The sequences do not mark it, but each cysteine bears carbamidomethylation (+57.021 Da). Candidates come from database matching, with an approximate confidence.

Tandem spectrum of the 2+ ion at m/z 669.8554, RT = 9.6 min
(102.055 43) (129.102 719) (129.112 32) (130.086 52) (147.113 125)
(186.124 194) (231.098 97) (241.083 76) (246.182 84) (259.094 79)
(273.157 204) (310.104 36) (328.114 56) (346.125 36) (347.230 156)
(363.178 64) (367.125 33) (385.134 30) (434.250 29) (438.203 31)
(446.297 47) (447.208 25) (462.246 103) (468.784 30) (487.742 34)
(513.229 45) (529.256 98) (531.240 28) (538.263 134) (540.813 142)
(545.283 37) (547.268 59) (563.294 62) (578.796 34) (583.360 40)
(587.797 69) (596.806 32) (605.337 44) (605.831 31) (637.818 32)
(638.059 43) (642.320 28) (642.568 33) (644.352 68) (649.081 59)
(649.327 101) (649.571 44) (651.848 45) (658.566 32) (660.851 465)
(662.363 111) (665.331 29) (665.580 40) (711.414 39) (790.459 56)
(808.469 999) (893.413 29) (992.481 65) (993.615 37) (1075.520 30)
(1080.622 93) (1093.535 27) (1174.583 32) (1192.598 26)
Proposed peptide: EESGKPGAHVTVK [99%]
Molecular formula: C57H95N17O20; Theoretical neutral mass: 1337.6939 Da; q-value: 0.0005; Precursor neutral mass: 1337.696 Da; Order not shown by the fragments: G7-A8
Annotation:
808.469 → y8
129.102 → y1-H2O
660.851 → precursor-H2O++
273.157 → int. SGK
186.124 → int. GK
347.230 → y3
540.813 → y11++
538.263 → b11-H2O++
147.113 → y1
462.246 → int. PGAHV
231.098 → a2
1080.622 → y11
246.182 → y2
259.094 → b2
241.083 → b2-H2O
587.797 → b12-H2O++
992.481 → b10
363.178 → int. PGAH
563.294 → int. PGAHVT
547.268 → b11++
328.114 → b3-H2O
790.459 → y8-H2O
130.086 → y1-NH3
446.297 → y4
513.229 → b5-H2O
605.337 → y12++
102.055 → a1
583.360 → y5
711.414 → y7
346.125 → b3
487.742 → b10-H2O++
1174.583 → b12-H2O
596.806 → b12++
438.203 → b9-H2O++
1075.520 → b11-H2O
385.134 → b4-H2O
468.784 → y9++
893.413 → b9
531.240 → b5
1093.535 → b11
1192.598 → b12
447.208 → b9++

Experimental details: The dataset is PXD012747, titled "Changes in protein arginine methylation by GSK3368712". The sample was sourced from Homo sapiens. Digestion of the proteins employed trypsin. The data were collected using HCD fragmentation.